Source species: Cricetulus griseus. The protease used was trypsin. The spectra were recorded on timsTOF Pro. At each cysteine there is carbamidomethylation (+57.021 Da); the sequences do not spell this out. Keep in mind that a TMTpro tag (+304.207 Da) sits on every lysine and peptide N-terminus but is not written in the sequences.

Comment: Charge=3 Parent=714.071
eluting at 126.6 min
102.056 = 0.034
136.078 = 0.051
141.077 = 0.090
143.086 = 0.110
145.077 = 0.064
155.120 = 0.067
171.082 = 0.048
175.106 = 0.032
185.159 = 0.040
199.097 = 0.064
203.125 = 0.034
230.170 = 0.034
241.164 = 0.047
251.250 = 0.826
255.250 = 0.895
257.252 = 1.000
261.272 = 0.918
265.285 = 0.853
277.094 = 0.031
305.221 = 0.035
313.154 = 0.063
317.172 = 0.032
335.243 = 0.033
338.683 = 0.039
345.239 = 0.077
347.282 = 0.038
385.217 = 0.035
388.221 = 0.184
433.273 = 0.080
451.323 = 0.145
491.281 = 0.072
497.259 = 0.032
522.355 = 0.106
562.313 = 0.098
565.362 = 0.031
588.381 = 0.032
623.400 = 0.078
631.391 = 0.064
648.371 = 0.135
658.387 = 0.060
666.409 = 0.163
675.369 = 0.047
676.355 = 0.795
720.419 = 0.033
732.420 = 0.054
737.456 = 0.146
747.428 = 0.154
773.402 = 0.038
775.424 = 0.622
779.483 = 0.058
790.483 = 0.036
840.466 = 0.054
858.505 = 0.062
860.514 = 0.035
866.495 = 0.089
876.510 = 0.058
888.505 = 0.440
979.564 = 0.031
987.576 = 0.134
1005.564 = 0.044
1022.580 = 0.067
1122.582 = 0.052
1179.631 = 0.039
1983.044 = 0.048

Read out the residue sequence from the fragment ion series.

The precursor has m/z 714.071 and charge 3+, which gives a neutral mass of 2139.191 Da.

y fragments, read from the C-terminus, starting with one water and one proton (19.018):
y1 451.323: +432.305 = K(+304.21)
y2 522.355: +71.032 = A
y3 623.400: +101.045 = T
y4 737.456: +114.056 = N
y5 866.495: +129.039 = E
y? 1022.580: +156.085 = possibly R, or G + V
Last y -> MH+ (whole peptide): 1117.62 = residues left unassigned

b series read N-terminus first; origin at a proton (1.007):
b? 491.281: +490.274 = possibly W, or A + D, or E + G, after taking off the terminal +304.21
b? 562.313: +71.032 = A
b? 676.355: +114.042 = N
b? 775.424: +99.069 = V
b? 888.505: +113.081 = L/I
b? 987.576: +99.071 = V

The complement of y 1022.580 lies 131.05 from b 987.576: M

These singly charged ions give only part of the sequence: <490.274>ANVLVM<156.085>ENTAK. Read L as L or I.

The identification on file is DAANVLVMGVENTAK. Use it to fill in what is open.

490.274 = [TMTpro]-DA (calculated 490.271)
156.085 = GV (calculated 156.090)
Calculated mass 2139.185 Da; observed 2139.191 Da.

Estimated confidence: 0.99
Peak labels: 102.056 -> immonium E, 451.323 -> y(1), 491.281 -> b(2), 522.355 -> y(2), 562.313 -> b(3), 623.400 -> y(3), 676.355 -> b(4), 720.419 -> y(4)-NH3, 737.456 -> y(4), 747.428 -> a(5), 775.424 -> b(5), 860.514 -> a(6), 866.495 -> y(5), 888.505 -> b(6), 987.576 -> b(7), 1005.564 -> y(7)-NH3, 1022.580 -> y(7)